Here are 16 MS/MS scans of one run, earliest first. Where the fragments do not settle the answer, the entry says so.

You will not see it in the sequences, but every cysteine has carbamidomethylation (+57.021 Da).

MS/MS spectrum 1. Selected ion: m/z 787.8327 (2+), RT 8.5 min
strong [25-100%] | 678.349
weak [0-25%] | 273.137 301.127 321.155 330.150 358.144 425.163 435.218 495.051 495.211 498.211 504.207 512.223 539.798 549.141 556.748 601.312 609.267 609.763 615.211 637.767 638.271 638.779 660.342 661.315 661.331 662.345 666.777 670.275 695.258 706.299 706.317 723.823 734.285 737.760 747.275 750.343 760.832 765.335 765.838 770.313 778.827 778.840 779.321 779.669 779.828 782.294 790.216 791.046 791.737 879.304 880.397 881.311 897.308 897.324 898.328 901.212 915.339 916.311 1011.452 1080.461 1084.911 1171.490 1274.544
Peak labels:
| m/z | ion |
|---|---|
| 273.14 | a(2) |
| 301.13 | b(2) |
| 321.16 | y(2)-NH3 |
| 330.15 | a(3) |
| 358.14 | b(3) |
| 495.21 | b(4) |
| 609.27 | y(11)²⁺ |
| 609.76 | y(11)²⁺ 13C |
| 637.77 | y(12)²⁺ |
| 638.27 | y(12)²⁺ 13C |
| 660.34 | y(6)-H2O |
| 661.33 | y(6)-NH3 |
| 678.35 | y(6) |
| 695.26 | b(6) |
| 706.32 | y(13)²⁺ |
| 778.84 | prec-H2O²⁺ |
| 779.32 | prec-NH3²⁺ |
| 782.29 | b(7) |
| 879.30 | b(8)-H2O |
| 880.40 | y(8) |
| 897.32 | b(8) |
| 1011.45 | y(9) |
| 1080.46 | y(10) |
| 1274.54 | y(12) |
Best hit: YHGHS(-h2o)MSDPGVSYR
Reliability: 90%
PTMs: dehydration on S5

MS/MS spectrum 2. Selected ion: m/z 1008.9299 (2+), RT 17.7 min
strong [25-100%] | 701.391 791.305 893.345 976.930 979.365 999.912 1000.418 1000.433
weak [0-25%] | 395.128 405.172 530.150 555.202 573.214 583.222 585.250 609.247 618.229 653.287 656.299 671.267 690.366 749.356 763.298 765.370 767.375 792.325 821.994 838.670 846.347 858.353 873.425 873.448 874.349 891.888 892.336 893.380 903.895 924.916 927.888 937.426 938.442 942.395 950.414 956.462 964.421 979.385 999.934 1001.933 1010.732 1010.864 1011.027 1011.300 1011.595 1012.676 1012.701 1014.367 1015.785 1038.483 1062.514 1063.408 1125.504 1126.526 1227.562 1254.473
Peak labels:
| m/z | ion |
|---|---|
| 395.13 | b(3) |
| 583.22 | b(5) |
| 690.37 | y(6)-H2O |
| 701.39 | y(7)-CH4SO |
| 765.37 | y(7) |
| 791.31 | b(7) |
| 874.35 | b(8)-H2O |
| 891.89 | y(17)²⁺ |
| 892.34 | b(8) |
| 937.43 | y(9) |
| 976.93 | prec-CH4SO²⁺ |
| 979.39 | b(9) |
| 999.93 | prec-H2O²⁺ |
| 1000.43 | prec-NH3²⁺ |
| 1038.48 | y(10) |
| 1125.50 | y(11) |
Best hit: FSCTSAHTSTGDGTAM(ox)ITR
Reliability: 70%

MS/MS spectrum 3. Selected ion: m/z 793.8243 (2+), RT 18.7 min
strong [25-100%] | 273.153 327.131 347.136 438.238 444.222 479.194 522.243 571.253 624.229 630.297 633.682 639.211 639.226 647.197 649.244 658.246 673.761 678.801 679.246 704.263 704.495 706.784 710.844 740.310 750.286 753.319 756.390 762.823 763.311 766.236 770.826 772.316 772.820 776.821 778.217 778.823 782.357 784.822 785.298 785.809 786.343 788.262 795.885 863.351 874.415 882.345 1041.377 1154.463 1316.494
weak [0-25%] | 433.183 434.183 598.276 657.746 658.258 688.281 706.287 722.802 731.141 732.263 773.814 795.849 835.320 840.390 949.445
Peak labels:
| m/z | ion |
|---|---|
| 273.15 | b(2) |
| 433.18 | b(3) |
| 479.19 | y(4) |
| 639.23 | y(5) |
| 649.24 | y(10)-NH3²⁺ |
| 657.75 | y(10)²⁺ |
| 658.25 | y(10)²⁺ 13C |
| 688.28 | b(5)-H2O |
| 706.29 | b(5) |
| 784.82 | prec-H2O²⁺ |
| 785.30 | prec-NH3²⁺ |
| 835.32 | b(6) |
| 863.35 | y(7)-H2O |
| 1041.38 | y(8) |
| 1154.46 | y(9) |
Best hit: TK(carb)CICELCSCGR
Reliability: 85%
PTMs: carbamylation on K2

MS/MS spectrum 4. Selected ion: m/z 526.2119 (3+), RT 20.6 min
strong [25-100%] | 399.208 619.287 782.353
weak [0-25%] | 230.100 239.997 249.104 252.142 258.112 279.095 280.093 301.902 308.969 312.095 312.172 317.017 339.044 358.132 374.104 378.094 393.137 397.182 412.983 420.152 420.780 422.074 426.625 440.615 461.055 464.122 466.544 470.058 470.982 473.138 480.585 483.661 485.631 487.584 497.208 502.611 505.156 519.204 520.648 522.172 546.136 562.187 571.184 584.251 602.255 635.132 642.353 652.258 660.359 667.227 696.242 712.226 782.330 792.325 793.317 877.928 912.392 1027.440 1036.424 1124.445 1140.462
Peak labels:
| m/z | ion |
|---|---|
| 312.17 | y(2) |
| 393.14 | YDN internal |
| 399.21 | y(3) |
| 497.21 | y(11)³⁺ |
| 619.29 | y(5) |
| 652.26 | y(10)²⁺ |
| 782.35 | y(6) |
| 1140.46 | y(9) |
Best hit: SWYDNEYGYSHR
Reliability: 85%
PTMs: none

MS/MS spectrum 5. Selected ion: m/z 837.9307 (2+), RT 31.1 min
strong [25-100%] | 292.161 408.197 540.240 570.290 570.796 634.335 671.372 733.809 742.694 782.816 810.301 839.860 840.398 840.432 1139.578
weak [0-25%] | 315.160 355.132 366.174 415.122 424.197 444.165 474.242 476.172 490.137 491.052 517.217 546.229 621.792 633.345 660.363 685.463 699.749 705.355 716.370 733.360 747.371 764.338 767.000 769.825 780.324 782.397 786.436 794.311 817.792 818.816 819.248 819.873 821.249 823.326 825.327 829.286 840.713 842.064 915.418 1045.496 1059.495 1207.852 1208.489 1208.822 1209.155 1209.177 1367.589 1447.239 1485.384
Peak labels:
| m/z | ion |
|---|---|
| 408.20 | b(3) |
| 570.29 | y(10)²⁺ |
| 570.80 | y(10)²⁺ 13C |
| 633.35 | b(5) |
| 634.34 | y(11)²⁺ |
| 747.37 | y(6) |
| 1139.58 | y(10) |
Best hit: LMYKPPPTMEIQAR
Reliability: 50%

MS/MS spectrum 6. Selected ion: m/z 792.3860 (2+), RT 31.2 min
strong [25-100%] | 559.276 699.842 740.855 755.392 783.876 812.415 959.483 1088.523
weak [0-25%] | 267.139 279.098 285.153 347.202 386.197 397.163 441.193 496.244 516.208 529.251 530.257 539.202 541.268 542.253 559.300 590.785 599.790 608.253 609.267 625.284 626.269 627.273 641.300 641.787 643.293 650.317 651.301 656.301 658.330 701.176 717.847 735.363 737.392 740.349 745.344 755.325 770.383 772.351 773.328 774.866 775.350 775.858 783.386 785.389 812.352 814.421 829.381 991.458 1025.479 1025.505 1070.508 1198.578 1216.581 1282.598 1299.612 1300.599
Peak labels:
| m/z | ion |
|---|---|
| 267.14 | b(3)-H2O |
| 285.15 | b(3) |
| 347.20 | y(3) |
| 496.24 | b(5) |
| 541.27 | y(5)-H2O |
| 542.25 | y(5)-NH3 |
| 559.28 | y(5) |
| 599.79 | y(11)-H2O²⁺ |
| 608.25 | b(6)-NH3 |
| 625.28 | b(6) |
| 641.30 | y(12)-H2O²⁺ |
| 641.79 | y(12)-NH3²⁺ |
| 650.32 | y(12)²⁺ |
| 699.84 | y(13)²⁺ |
| 735.36 | y(14)²⁺ |
| 737.39 | y(7)-H2O |
| 755.33 | b(7)-NH3 |
| 755.39 | y(7) |
| 772.35 | b(7) |
| 783.39 | prec-H2O²⁺ |
| 783.88 | prec-NH3²⁺ |
| 812.35 | b(8)-NH3 |
| 812.42 | y(8) |
| 829.38 | b(8) |
| 959.48 | y(9) |
| 1025.51 | b(10) |
| 1070.51 | y(10)-H2O |
| 1088.52 | y(10) |
| 1198.58 | y(11)-H2O |
| 1216.58 | y(11) |
| 1282.60 | y(12)-NH3 |
| 1299.61 | y(12) |
Best hit: NAVT(-h2o)QEFGPVPDTAR
Reliability: 60%
Other possibilities: NAVTQE(-h2o)FGPVPDTAR 25%
The fragments leave the site open.

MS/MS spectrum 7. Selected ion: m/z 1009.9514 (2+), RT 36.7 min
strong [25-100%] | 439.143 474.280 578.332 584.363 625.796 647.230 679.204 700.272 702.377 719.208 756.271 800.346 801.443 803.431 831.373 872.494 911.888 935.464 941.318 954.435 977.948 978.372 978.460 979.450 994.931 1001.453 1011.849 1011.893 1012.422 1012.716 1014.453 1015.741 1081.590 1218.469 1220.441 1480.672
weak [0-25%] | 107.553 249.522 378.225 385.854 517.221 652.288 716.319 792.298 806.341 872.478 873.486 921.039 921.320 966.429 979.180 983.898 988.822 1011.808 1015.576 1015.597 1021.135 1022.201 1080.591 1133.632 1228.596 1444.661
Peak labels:
| m/z | ion |
|---|---|
| 679.20 | b(7) |
| 702.38 | y(6) |
| 792.30 | b(8) |
| 801.44 | y(7) |
| 872.49 | y(8) |
| 921.32 | b(9)-H2O |
| 1001.45 | prec-NH3²⁺ |
| 1080.59 | y(10) |
| 1218.47 | b(12) |
Best hit: GGGCSEMLM(ox)AHAVTQLANR
Reliability: 60%

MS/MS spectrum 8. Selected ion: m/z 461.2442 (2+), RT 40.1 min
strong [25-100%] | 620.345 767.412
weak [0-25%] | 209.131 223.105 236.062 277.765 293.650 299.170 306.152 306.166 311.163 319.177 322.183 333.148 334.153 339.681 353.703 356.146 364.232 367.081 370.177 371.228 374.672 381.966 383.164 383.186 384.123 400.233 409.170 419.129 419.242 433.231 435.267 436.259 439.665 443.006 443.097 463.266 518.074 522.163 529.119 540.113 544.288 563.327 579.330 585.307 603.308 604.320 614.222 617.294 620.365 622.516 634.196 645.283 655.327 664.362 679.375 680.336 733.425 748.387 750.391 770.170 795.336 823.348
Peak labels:
| m/z | ion |
|---|---|
| 299.17 | GQI internal |
| 322.18 | y(2) |
| 435.27 | y(3) |
| 563.33 | y(4) |
| 620.35 | y(5) |
| 750.39 | y(6)-NH3 |
| 767.41 | y(6) |
Best hit: GPFGQIFR
Reliability: 50%
Other possibilities: GPFGQLFR 50%
These differ only by I and L, which have the same mass.

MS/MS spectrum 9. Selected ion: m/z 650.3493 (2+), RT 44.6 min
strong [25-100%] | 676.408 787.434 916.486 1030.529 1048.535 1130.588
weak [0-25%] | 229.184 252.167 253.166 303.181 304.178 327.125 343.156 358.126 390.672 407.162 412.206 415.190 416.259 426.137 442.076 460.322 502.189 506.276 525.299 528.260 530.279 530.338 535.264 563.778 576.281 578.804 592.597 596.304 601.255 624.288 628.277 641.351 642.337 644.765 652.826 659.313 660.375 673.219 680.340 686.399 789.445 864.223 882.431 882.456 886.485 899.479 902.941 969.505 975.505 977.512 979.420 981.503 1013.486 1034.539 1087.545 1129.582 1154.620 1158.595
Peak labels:
| m/z | ion |
|---|---|
| 252.17 | b(3)-H2O |
| 303.18 | y(2) |
| 343.16 | VNE internal |
| 416.26 | y(3) |
| 502.19 | NEQ(-nh3)F internal |
| 596.30 | a(6) |
| 624.29 | b(6) |
| 641.35 | prec-H2O²⁺ |
| 676.41 | y(5) |
| 787.43 | y(6) |
| 899.48 | y(7)-NH3 |
| 916.49 | y(7) |
| 1013.49 | y(8)-NH3 |
| 1030.53 | y(8) |
| 1129.58 | y(9) |
Best hit: GIVNEQ(-nh3)FLLQR
Reliability: 75%

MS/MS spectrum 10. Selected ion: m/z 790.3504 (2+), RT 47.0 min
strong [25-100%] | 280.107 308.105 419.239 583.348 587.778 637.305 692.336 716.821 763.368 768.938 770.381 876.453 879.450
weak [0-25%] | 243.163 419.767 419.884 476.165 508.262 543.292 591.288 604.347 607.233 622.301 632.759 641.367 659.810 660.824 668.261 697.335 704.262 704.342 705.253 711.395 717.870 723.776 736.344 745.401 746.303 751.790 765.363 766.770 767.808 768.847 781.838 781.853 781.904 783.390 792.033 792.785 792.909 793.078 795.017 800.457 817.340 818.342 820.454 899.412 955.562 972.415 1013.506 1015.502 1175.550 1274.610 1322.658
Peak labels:
| m/z | ion |
|---|---|
| 280.11 | a(2) |
| 308.11 | b(2) |
| 419.24 | y(3) |
| 591.29 | y(5) |
| 692.34 | y(6) |
| 704.26 | b(5) |
| 716.82 | y(12)²⁺ |
| 763.37 | y(7) |
| 781.85 | prec-NH3²⁺ |
| 817.34 | b(6) |
| 876.45 | y(8) |
| 1013.51 | y(9) |
Best hit: FCVCHLATGDMLR
Reliability: 99%
PTMs: only the fixed ones

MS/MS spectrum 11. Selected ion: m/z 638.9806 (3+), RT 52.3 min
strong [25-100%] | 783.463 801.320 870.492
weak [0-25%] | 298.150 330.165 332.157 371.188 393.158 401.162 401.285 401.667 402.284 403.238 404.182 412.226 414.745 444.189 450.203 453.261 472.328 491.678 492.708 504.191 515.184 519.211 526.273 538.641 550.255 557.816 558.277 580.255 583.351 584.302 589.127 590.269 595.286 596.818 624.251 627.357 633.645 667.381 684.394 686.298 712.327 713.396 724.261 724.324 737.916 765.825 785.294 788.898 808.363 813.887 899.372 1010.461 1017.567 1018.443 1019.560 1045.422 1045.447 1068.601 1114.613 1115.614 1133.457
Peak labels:
| m/z | ion |
|---|---|
| 332.16 | PFS internal |
| 401.16 | b(7)²⁺ |
| 401.29 | y(3) |
| 412.23 | b(4) |
| 472.33 | y(4) |
| 526.27 | b(5) |
| 557.82 | y(10)²⁺ |
| 583.35 | y(5) |
| 667.38 | y(6)-NH3 |
| 684.39 | y(6) |
| 686.30 | b(6) |
| 783.46 | y(7) |
| 801.32 | b(7) |
| 870.49 | y(8) |
| 1017.57 | y(9) |
| 1045.45 | b(9) |
| 1114.61 | y(10) |
| 1115.61 | y(10) 13C |
Best hit: RPSANCDPFSVTE(-h2o)ALIR
Reliability: 70%
Other possibilities: RPSANCDPFSVT(-h2o)EALIR 20%
The fragments leave the site open.

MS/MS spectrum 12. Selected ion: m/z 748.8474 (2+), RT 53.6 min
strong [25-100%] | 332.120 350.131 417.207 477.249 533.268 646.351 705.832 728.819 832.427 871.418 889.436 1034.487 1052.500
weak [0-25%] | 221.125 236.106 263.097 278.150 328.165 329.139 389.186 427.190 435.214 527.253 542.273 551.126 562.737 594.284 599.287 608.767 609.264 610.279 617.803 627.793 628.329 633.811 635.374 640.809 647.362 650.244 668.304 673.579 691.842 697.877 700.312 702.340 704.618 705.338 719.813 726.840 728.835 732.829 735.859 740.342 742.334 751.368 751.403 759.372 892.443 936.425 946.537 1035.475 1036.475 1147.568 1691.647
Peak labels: none made
Best hit: unknown

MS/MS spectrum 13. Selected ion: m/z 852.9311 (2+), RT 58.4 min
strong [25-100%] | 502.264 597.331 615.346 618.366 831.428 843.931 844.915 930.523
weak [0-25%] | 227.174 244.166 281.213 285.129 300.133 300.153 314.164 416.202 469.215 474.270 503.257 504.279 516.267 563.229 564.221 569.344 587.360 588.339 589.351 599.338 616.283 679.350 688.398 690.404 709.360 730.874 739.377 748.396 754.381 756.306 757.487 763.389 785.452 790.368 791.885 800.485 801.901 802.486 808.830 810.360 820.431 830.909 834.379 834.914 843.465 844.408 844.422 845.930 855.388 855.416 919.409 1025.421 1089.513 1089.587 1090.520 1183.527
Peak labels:
| m/z | ion |
|---|---|
| 469.22 | b(4) |
| 616.28 | b(5) |
| 730.87 | y(12)²⁺ |
| 800.49 | y(6) |
| 843.93 | prec-H2O²⁺ |
| 844.42 | prec-NH3²⁺ |
| 1089.59 | y(9) |
Best hit: FPSHFSSDLK(carb)DLLR
Reliability: 30%

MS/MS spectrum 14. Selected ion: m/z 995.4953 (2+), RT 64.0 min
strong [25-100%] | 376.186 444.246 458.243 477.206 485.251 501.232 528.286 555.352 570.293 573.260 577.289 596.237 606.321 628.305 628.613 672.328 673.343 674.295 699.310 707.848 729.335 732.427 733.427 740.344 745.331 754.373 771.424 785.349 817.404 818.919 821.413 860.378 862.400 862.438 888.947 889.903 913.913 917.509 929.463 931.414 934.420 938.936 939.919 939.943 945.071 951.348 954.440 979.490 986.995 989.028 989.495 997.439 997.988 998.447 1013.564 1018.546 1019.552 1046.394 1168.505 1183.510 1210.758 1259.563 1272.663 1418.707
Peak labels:
| m/z | ion |
|---|---|
| 458.24 | b(4) |
| 573.26 | b(5) |
| 672.33 | b(6) |
| 732.43 | y(8) |
| 817.40 | y(17)²⁺ |
| 917.51 | y(10) |
| 954.44 | b(9)-H2O |
| 987.00 | prec-NH3²⁺ |
| 1018.55 | y(11) |
Best hit: IGWTDVGGWTGQGGSILGTK
Reliability: 80%

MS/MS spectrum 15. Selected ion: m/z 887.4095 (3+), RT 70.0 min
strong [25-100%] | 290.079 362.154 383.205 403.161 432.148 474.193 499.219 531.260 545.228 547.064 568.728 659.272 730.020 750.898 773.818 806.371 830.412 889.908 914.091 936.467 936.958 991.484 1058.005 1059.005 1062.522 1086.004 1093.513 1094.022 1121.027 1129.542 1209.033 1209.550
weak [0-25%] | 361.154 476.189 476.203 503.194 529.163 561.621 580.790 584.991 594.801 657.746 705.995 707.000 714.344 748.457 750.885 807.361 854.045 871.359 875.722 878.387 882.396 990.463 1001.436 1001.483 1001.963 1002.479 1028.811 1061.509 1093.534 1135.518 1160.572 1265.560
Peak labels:
| m/z | ion |
|---|---|
| 403.16 | b(3) |
| 432.15 | ECAA internal |
| 474.19 | b(4) |
| 531.26 | y(8)²⁺ |
| 545.23 | b(5) |
| 580.79 | y(9)²⁺ |
| 659.27 | b(6) |
| 806.37 | y(20)³⁺ |
| 936.47 | y(15)²⁺ |
| 990.46 | y(7) |
| 1001.44 | b(9) |
| 1058.01 | y(17)²⁺ |
| 1061.51 | y(8) |
| 1062.52 | y(8) 13C |
| 1093.53 | y(18)²⁺ |
| 1160.57 | y(9) |
| 1209.03 | y(20)²⁺ |
Best hit: LECAANEVNCPLQVALECLYHR isolated at M+1
Reliability: 75%

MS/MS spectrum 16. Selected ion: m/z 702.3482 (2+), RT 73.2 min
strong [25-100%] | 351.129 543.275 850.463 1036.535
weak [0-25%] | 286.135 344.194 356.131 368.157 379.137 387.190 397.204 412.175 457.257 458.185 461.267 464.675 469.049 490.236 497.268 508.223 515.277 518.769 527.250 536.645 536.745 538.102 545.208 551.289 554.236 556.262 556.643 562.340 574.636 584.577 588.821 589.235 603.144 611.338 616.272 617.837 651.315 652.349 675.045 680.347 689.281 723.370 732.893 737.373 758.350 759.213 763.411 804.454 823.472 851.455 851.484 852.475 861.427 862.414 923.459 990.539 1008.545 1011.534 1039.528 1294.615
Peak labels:
| m/z | ion |
|---|---|
| 368.16 | y(2) |
| 412.18 | b(4)-H2O |
| 515.28 | a(5) |
| 518.77 | b(9)²⁺ |
| 543.28 | b(5) |
| 554.24 | y(3) |
| 680.35 | PPLWW internal |
| 737.37 | b(7) |
| 850.46 | b(8) |
| 861.43 | y(6) |
| 1008.55 | a(9) |
| 1036.54 | b(9) |
Best hit: KEGDLPPLWWY
Reliability: 50%

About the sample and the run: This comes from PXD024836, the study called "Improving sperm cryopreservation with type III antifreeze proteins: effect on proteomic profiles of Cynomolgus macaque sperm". Sample conditions: organism: Macaca fascicularis; material: sperm. Protein cleavage by trypsin. Instrument = timsTOF Pro.